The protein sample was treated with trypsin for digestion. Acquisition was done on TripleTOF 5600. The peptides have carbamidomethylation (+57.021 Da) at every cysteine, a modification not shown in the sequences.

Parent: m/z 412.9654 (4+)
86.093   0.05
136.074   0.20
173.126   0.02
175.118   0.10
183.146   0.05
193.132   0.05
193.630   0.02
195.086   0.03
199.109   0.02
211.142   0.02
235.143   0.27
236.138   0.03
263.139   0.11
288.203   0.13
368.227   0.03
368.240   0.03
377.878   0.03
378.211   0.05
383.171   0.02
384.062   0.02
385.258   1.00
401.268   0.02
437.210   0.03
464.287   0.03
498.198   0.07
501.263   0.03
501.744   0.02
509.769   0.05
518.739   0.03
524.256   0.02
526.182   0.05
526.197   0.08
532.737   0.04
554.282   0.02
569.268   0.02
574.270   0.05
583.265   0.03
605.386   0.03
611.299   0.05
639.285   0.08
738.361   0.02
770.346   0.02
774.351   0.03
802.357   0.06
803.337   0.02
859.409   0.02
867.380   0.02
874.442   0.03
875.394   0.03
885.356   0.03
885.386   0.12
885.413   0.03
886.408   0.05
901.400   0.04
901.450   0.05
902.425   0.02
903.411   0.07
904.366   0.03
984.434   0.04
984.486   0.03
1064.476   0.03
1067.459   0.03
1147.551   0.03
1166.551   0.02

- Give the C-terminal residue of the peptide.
  Arginine, R.

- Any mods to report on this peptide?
  No reportable modification.

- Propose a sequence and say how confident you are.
  * YVDSEGHLYTVPIR 0.99

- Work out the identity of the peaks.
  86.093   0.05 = none
136.074   0.20 = imm(Y)
173.126   0.02 = none
175.118   0.10 = y1
183.146   0.05 = none
193.132   0.05 = y3 2+
193.630   0.02 = none
195.086   0.03 = int. GH
199.109   0.02 = none
211.142   0.02 = int. PI
235.143   0.27 = a2
236.138   0.03 = none
263.139   0.11 = b2
288.203   0.13 = y2
368.227   0.03 = y3-NH3
368.240   0.03 = none
377.878   0.03 = none
378.211   0.05 = none
383.171   0.02 = none
384.062   0.02 = none
385.258   1.00 = y3
401.268   0.02 = none
437.210   0.03 = none
464.287   0.03 = none
498.198   0.07 = none
501.263   0.03 = none
501.744   0.02 = none
509.769   0.05 = none
518.739   0.03 = none
524.256   0.02 = none
526.182   0.05 = none
526.197   0.08 = none
532.737   0.04 = b9 2+
554.282   0.02 = none
569.268   0.02 = none
574.270   0.05 = none
583.265   0.03 = b10 2+
605.386   0.03 = none
611.299   0.05 = none
639.285   0.08 = none
738.361   0.02 = none
770.346   0.02 = none
774.351   0.03 = none
802.357   0.06 = none
803.337   0.02 = none
859.409   0.02 = none
867.380   0.02 = none
874.442   0.03 = none
875.394   0.03 = none
885.356   0.03 = none
885.386   0.12 = none
885.413   0.03 = none
886.408   0.05 = none
901.400   0.04 = b8
901.450   0.05 = none
902.425   0.02 = none
903.411   0.07 = none
904.366   0.03 = none
984.434   0.04 = none
984.486   0.03 = none
1064.476   0.03 = b9
1067.459   0.03 = none
1147.551   0.03 = none
1166.551   0.02 = none

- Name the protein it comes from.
  Caveolin-1 (CAV1, Q03135), residues 6 to 19.

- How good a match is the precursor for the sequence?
  By calculation the m/z is 412.9637, which means an error of +4.1 ppm.